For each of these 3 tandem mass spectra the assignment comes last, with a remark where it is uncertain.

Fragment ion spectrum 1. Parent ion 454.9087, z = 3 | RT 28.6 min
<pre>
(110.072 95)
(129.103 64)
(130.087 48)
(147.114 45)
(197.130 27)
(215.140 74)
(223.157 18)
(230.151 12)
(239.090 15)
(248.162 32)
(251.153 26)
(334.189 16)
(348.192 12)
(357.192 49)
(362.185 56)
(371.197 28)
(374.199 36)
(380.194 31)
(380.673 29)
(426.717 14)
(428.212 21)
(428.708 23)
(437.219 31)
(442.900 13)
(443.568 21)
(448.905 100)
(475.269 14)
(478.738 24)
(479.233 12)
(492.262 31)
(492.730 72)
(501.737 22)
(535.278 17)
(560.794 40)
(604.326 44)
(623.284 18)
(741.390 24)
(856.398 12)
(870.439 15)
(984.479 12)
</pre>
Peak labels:
448.91	precursor-H2O^3
110.07	H immonium
215.14	a(2)
492.73	b(8)-H2O^2
129.10	y(1)-H2O
362.19	b(3)-H2O
130.09	y(1)-NH3
147.11	y(1)
604.33	y(5)
560.79	y(9)^2
374.20	y(9)^3
248.16	y(2)
380.19	b(3)
492.26	y(8)^2
371.20	y(6)^2
251.15	int. LH
741.39	y(6)
428.71	b(7)-H2O^2
501.74	b(8)^2
223.16	int. LH-CO
870.44	y(7)
426.72	y(7)-H2O^2
475.27	b(4)-H2O
230.15	y(2)-H2O
856.40	b(7)-H2O
Sequence: ELHLEHN[Deamidated]QLTK
Probability correct: 50%
Not ruled out: ELHLEHNQ[Deamidated]LTK (prob. 45%)
Protein: Leucine-rich repeat transmembrane neuronal protein 2 (LRRTM2, O43300); Observed mass: 1361.704 Da

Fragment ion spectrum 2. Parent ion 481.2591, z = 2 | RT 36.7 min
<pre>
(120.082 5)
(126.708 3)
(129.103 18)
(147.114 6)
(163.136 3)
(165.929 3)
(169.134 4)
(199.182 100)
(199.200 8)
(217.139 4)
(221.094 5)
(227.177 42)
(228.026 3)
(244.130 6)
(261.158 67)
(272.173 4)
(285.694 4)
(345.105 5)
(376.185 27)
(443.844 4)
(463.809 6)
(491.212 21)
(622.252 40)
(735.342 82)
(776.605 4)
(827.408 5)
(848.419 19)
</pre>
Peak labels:
199.18	a(2)
735.34	y(6)
261.16	y(2)
227.18	b(2)
622.25	y(5)
376.19	y(3)
491.21	y(4)
848.42	y(7)
129.10	y(1)-H2O
147.11	y(1)
244.13	y(2)-NH3
345.11	int. DN[Deamidated]N
Sequence: ILLMDN[Deamidated]NK
Probability correct: 98%
Not ruled out: none
Protein: Leucine-rich repeat transmembrane neuronal protein 2 (LRRTM2, O43300); Observed mass: 960.504 Da

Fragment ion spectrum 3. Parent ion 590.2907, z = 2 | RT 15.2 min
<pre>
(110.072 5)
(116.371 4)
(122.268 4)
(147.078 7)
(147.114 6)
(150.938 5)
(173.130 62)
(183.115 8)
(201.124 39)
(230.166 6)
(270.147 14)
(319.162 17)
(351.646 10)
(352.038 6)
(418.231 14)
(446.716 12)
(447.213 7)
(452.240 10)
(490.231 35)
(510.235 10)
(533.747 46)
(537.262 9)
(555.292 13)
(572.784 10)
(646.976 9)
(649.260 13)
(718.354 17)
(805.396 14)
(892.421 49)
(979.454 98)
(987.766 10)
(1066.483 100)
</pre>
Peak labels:
1066.48	y(10)
979.45	y(9)
173.13	a(2)
892.42	y(8)
533.75	y(10)^2
201.12	b(2)
490.23	y(9)^2
718.35	y(6)
319.16	y(3)
270.15	b(3)-H2O
805.40	y(7)
418.23	y(4)
555.29	y(5)
446.72	y(8)^2
183.12	b(2)-H2O
147.11	y(1)
110.07	H immonium
Sequence: ISSSSYHVGDK
Probability correct: 99%
Not ruled out: none
Protein: Leucine-rich repeat transmembrane neuronal protein 2 (LRRTM2, O43300); Observed mass: 1178.567 Da

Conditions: In terms of species, the sample is from Homo sapiens. Cleavage enzyme: trypsin. For these spectra the fragmentation method was HCD.